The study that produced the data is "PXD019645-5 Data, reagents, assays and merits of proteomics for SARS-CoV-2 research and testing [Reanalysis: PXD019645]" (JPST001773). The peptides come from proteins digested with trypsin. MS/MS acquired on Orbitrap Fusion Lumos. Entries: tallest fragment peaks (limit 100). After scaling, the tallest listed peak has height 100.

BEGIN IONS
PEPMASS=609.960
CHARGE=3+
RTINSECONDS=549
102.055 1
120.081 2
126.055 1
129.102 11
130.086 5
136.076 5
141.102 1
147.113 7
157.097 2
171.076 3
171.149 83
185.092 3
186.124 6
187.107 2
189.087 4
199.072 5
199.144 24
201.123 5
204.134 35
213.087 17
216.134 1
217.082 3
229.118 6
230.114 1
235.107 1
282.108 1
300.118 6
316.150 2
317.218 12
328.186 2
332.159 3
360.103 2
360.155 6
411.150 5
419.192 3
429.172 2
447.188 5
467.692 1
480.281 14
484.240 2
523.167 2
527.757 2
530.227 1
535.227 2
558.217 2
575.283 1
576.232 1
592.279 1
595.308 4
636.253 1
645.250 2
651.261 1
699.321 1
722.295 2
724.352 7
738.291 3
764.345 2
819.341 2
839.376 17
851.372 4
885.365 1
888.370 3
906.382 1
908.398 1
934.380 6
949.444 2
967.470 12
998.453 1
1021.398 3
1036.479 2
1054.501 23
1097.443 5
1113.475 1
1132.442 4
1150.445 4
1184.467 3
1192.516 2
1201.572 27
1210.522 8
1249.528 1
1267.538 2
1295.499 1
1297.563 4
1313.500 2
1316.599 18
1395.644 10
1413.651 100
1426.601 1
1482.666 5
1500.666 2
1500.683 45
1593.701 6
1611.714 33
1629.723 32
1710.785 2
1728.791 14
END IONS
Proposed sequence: VVESPDFSKDEDYLGK - 0.99
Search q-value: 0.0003
Precursor neutral mass: 1826.858 Da
Peak identities: 102.055 is immonium E | 120.081 is immonium F | 129.102 is y1-18 | 130.086 is y1-17 | 136.076 is immonium Y | 147.113 is y1 | 157.097 is SP-28 internal | 171.149 is a2 | 185.092 is SP internal | 186.124 is y2-18 | 187.107 is y2-17 | 189.087 is ES-28 internal | 199.072 is ES-18 internal | 199.144 is b2 | 201.123 is VE-28 internal | 204.134 is y2 | 213.087 is PD internal | 216.134 is SK internal | 217.082 is ES internal | 229.118 is VE internal | 235.107 is FS internal | 282.108 is SPD-18 internal | 300.118 is SPD internal | 316.150 is VES internal | 317.218 is y3 | 328.186 is b3 | 360.103 is DED internal | 360.155 is PDF internal | 447.188 is SPDF internal | 480.281 is y4 | 484.240 is y8(2+) | 523.167 is DEDY internal | 527.757 is y9(2+) | 575.283 is PDFSK internal | 592.279 is y10-18(2+) | 595.308 is y5 | 724.352 is y6 | 839.376 is y7 | 967.470 is y8 | 1054.501 is y9 | 1201.572 is y10 | 1316.599 is y11 | 1395.644 is y12-18 | 1413.651 is y12 | 1482.666 is y13-18 | 1500.683 is y13 | 1611.714 is y14-18 | 1629.723 is y14 | 1710.785 is y15-18 | 1728.791 is y15